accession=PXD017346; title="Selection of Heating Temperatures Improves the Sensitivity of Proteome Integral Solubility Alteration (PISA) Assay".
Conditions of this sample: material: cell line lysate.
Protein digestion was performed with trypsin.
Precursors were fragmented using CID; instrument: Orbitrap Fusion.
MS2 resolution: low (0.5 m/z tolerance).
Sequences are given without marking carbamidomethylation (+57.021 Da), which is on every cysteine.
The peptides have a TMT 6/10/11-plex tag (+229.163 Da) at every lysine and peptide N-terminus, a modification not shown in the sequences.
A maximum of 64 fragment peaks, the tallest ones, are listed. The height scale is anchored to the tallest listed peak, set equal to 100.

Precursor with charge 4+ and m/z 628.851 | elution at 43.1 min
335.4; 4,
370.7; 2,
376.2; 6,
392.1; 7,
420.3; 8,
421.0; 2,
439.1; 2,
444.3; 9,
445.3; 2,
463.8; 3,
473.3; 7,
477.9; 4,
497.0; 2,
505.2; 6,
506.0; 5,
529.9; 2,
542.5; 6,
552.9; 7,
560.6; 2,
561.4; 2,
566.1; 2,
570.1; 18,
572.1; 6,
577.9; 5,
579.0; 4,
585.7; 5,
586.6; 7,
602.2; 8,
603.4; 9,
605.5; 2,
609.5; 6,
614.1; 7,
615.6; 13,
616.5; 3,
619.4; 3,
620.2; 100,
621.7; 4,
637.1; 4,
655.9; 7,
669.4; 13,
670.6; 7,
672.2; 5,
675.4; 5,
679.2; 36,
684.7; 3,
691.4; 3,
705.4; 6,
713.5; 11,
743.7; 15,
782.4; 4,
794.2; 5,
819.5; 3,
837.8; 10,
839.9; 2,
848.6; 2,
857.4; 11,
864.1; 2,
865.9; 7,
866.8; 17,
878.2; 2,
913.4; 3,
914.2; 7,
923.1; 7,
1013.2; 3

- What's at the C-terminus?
  K = lysine.

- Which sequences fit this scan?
  TIPQIGSTEWSETLHNLK (confident)

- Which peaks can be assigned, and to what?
  376.2 y1
603.4 y3
679.2 y9++
743.7 y10++
837.8 y12++
615.6 y14+++
444.3 b2
669.4 b4
782.4 b5
570.1 b9-H2O++
857.4 y13-NH3++ or y13-H2O++
445.3 b2 isotope
670.6 b4 isotope

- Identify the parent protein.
  S-methyl-5'-thioadenosine phosphorylase (MTAP, Q13126), residues 254 to 271.

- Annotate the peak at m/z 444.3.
  The identity of the m/z 444.3 peak is b2: the first 2 residues (TI), charge 1+.